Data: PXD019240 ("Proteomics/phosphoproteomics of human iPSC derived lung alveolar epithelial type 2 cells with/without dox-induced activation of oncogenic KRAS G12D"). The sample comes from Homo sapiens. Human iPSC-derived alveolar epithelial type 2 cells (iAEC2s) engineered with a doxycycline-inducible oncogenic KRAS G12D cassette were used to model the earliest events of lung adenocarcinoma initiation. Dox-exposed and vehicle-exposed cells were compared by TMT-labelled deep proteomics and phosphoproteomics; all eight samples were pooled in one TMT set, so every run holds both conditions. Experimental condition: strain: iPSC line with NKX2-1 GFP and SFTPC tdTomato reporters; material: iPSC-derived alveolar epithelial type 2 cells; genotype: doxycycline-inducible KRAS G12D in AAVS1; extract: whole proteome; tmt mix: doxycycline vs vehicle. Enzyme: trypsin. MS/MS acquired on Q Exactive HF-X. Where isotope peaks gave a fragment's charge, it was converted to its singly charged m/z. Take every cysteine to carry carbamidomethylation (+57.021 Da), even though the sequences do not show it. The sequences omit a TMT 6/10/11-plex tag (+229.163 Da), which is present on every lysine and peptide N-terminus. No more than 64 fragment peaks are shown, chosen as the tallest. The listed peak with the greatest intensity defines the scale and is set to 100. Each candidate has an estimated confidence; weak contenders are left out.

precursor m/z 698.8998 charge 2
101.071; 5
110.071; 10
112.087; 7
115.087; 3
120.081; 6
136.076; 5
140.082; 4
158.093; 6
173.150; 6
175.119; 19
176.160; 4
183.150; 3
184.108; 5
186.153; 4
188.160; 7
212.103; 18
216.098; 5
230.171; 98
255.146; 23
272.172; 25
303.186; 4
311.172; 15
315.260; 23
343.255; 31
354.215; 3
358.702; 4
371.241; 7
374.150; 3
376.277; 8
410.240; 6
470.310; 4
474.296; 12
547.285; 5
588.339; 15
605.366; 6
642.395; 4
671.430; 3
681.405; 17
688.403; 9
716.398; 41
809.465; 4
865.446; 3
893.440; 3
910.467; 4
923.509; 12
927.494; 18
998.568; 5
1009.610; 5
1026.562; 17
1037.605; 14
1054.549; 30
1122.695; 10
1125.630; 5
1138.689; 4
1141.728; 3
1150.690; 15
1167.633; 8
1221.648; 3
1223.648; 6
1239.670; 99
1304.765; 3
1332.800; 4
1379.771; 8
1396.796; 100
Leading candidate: IMNQPNVVPR
Est. probability: 0.99
Monoisotopic mass: 1395.7859 Da; Mass error: -0.6 ppm; Matched intensity: 65%; Bonds covered: 8 of 9; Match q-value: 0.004; From protein: UDP-glucose:glycoprotein glucosyltransferase 1 (UGGT1, Q9NYU2); Residues: 685-694; Measured neutral mass: 1395.785 Da
Fragment assignments: 101.071 [imm. Q], 112.087 [imm. R-NH3], 158.093 [y1-NH3+], 175.119 [y1+], 230.171 [intact tag], 255.146 [y2-NH3+], 272.172 [y2+], 311.172 [internal-PNV], 315.260 [a1+], 343.255 [b1+], 354.215 [y3-NH3+], 371.241 [y3+], 374.150 [internal-MNQ], 410.240 [internal-PNVV], 470.310 [y4+], 474.296 [b2+], 588.339 [b3+], 681.405 [y6+], 688.403 [a4+], 716.398 [b4+], 809.465 [y7+], 910.467 [b6-NH3+], 923.509 [y8+], 927.494 [b6+], 998.568 [a7+], 1026.562 [b7+], 1054.549 [y9+], 1125.630 [b8+], 1396.796 [p+]